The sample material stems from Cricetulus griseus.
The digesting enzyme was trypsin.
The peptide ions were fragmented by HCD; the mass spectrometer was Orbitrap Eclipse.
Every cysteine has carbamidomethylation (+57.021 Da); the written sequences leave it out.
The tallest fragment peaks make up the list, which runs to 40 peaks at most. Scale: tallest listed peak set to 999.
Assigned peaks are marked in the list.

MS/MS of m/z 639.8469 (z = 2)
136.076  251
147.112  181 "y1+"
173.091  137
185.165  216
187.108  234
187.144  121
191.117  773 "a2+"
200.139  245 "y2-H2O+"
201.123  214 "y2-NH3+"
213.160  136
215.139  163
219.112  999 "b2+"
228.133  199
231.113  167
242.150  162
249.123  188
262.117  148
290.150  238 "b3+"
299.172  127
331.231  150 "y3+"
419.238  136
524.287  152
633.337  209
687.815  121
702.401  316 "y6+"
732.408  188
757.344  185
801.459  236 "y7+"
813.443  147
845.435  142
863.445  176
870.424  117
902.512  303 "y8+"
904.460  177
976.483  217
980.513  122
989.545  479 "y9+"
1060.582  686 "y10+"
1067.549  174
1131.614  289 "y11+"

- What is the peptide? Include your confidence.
  FAASTVEEILAK - near certain, 99%

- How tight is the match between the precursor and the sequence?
  Calc. m/z 639.8506, error -5.8 ppm.

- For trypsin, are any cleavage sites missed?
  No missed sites.

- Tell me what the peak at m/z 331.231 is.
  Ion y3+ is the peak at m/z 331.231: the last 3 residues (LAK), charge 1+.

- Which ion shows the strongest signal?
  m/z 219.112, ion b2+, the first 2 residues (FA), charge 1+.